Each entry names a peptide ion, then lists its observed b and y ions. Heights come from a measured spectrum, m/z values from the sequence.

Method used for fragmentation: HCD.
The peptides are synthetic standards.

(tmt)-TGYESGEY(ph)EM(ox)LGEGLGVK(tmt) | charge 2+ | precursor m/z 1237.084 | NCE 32
331.218,26 = b1
376.276,100 = y1
388.239,12 = b2
475.344,18 = y2
532.366,63 = y3
551.303,29 = b3
645.450,11 = y4
680.345,46 = b4
702.471,57 = y5
767.377,24 = b5
824.399,9 = b6
831.514,15 = y6
888.535,42 = y7
953.441,25 = b7
1001.619,15 = y8
1148.655,6 = y9
1325.514,16 = b9
1585.633,6 = b11
1771.697,5 = b13
1793.823,4 = y14

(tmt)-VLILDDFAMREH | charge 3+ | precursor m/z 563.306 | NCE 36
156.077,24 = y1
285.119,3 = y2
286.634,4 = y4(2+)
322.153,9 = y5(2+)
329.239,24 = b1
395.687,12 = y6(2+)
441.220,10 = y3
442.323,80 = b2
453.200,5 = y7(2+)
510.714,3 = y8(2+)
555.407,100 = b3
567.256,1 = y9(2+)
572.261,32 = y4
643.298,53 = y5
668.491,14 = b4
702.400,4 = b10(2+)
766.921,3 = b11(2+)
783.518,15 = b5
790.366,20 = y6
898.545,35 = b6
905.393,12 = y7
1020.420,15 = y8
1045.613,1 = b7
1133.504,4 = y9

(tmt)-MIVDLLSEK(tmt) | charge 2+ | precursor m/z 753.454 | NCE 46
361.211,100 = b1
376.276,29 = y1
474.295,43 = b2
505.318,10 = y2
573.363,12 = b3
592.350,19 = y3
688.390,72 = b4
705.434,8 = y4
801.474,11 = b5
818.518,6 = y5
914.558,3 = b6
933.545,3 = y6
1032.614,2 = y7

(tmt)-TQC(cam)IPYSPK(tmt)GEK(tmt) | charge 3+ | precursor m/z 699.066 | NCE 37
331.218,24 = b1
376.276,27 = y1
459.276,27 = b2
505.318,6 = y2
508.829,69 = y5(2+)
552.345,39 = y6(2+)
562.340,30 = y3
619.307,86 = b3
633.877,7 = y7(2+)
682.403,100 = y8(2+)
732.391,76 = b4
738.945,11 = y9(2+)
767.429,7 = b9(2+)
795.939,2 = b10(2+)
818.960,9 = y10(2+)
829.444,4 = b5
882.990,8 = y11(2+)
919.598,5 = y4
992.507,14 = b6
1016.650,34 = y5
1079.539,16 = b7
1103.682,16 = y6
1266.746,7 = y7
1363.799,42 = y8
1476.883,2 = y9

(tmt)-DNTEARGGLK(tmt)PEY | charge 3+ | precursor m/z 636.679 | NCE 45
182.081,11 = y1
311.124,7 = y2
345.197,100 = b1
408.177,42 = y3
458.738,9 = b6(2+)
459.240,65 = b2
515.759,4 = b8(2+)
560.288,65 = b3
572.301,9 = b9(2+)
610.353,19 = y9(2+)
689.330,71 = b4
760.367,20 = b5
765.434,11 = y4
992.561,8 = y7
1143.596,11 = b9

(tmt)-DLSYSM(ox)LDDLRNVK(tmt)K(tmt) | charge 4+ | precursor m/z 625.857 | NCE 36
345.197,9 = b1
367.270,3 = y2(2+)
368.254,2 = y5(3+)
376.276,11 = y1
405.948,100 = y6(3+)
416.805,4 = y3(2+)
444.291,24 = y7(3+)
458.281,6 = b2
473.826,9 = y4(2+)
482.633,1 = y8(3+)
520.328,4 = y9(3+)
545.313,11 = b3
598.350,2 = y11(3+)
608.419,8 = y6(2+)
665.932,3 = y7(2+)
708.377,6 = b4
719.410,1 = y14(3+)
723.446,3 = y8(2+)
779.988,3 = y9(2+)
795.409,4 = b5
1285.582,1 = b9

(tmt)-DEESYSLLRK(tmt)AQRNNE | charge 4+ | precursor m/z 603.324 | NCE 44
148.060,14 = y1
262.103,5 = y2
345.197,91 = b1
376.146,3 = y3
474.240,100 = b2
519.972,2 = y11(3+)
532.247,9 = y4
544.804,12 = y7(2+)
560.650,3 = b10(3+)
603.282,95 = b3
627.016,5 = b12(3+)
646.352,6 = y14(3+)
660.306,8 = y5
679.049,4 = b13(3+)
689.366,6 = y15(3+)
690.314,77 = b4
731.343,13 = y6
779.455,8 = y11(2+)
840.472,2 = b10(2+)
853.378,14 = b5
860.986,4 = y12(2+)
904.502,6 = y13(2+)
940.410,17 = b6
969.024,3 = y14(2+)
1053.494,5 = b7

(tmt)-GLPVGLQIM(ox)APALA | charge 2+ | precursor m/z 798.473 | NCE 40
203.139,15 = y2
274.176,2 = y3
287.192,14 = b1
371.229,18 = y4
400.276,58 = b2
442.266,3 = y5
497.328,6 = b3
596.397,36 = b4
653.418,100 = b5
766.502,55 = b6
894.561,86 = b7
1007.645,19 = b8
1154.681,5 = b9
1225.718,3 = b10

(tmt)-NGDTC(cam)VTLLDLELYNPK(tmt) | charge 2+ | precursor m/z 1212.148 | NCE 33
344.213,10 = b1
376.276,27 = y1
401.235,2 = b2
473.328,100 = y2
516.262,28 = b3
587.371,23 = y3
617.309,7 = b4
750.435,14 = y4
777.340,17 = b5
863.519,9 = y5
876.408,18 = b6
977.456,21 = b7
992.561,7 = y6
1090.540,20 = b8
1105.646,10 = y7
1203.624,32 = b9
1220.672,8 = y8
1318.651,30 = b10
1333.756,5 = y9
1431.735,8 = b11
1446.841,2 = y10
1547.888,4 = y11
1560.778,14 = b12
1673.862,6 = b13
1836.925,4 = b14
1950.968,4 = b15

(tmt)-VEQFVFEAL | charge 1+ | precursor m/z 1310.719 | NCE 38
329.239,38 = b1
458.281,64 = b2
586.340,100 = b3
733.408,73 = b4
832.477,36 = b5
979.545,12 = b6
1108.588,8 = b7
1179.625,2 = b8

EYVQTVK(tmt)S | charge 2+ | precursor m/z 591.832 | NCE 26
293.113,45 = b2
392.182,12 = b3
396.245,8 = y5(2+)
445.779,7 = y6(2+)
463.308,74 = y2
520.240,7 = b4
539.311,6 = b7(2+)
562.376,46 = y3
621.288,6 = b5
663.424,100 = y4
791.482,78 = y5
890.551,25 = y6

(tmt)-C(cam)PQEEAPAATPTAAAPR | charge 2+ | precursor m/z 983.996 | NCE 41
175.119,28 = y1
272.172,32 = y2
343.209,11 = y3
390.201,100 = b1
414.246,12 = y4
485.283,12 = y5
487.254,6 = b2
586.331,4 = y6
615.312,24 = b3
683.383,24 = y7
744.355,32 = b4
784.431,4 = y8
873.397,41 = b5
926.505,5 = y10
944.435,33 = b6
1023.558,23 = y11
1041.487,3 = b7
1094.595,16 = y12
1112.524,6 = b8
1183.562,3 = b9
1223.638,7 = y13
1352.680,3 = y14
1577.792,6 = y16

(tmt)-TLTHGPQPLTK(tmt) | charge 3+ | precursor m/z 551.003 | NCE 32
331.218,2 = b1
341.708,10 = b4(2+)
344.234,10 = y4(2+)
370.219,32 = b5(2+)
376.276,13 = y1
418.745,7 = b6(2+)
444.302,5 = b2
456.789,6 = y6(2+)
477.323,27 = y2
482.774,79 = b7(2+)
485.300,7 = y7(2+)
531.301,3 = b8(2+)
553.830,4 = y8(2+)
587.843,5 = b9(2+)
590.407,12 = y3
604.353,1 = y9(2+)
638.367,2 = b10(2+)
682.409,28 = b4
687.460,100 = y4
739.430,18 = b5
815.519,3 = y5
912.572,2 = y6
964.541,3 = b7
969.593,2 = y7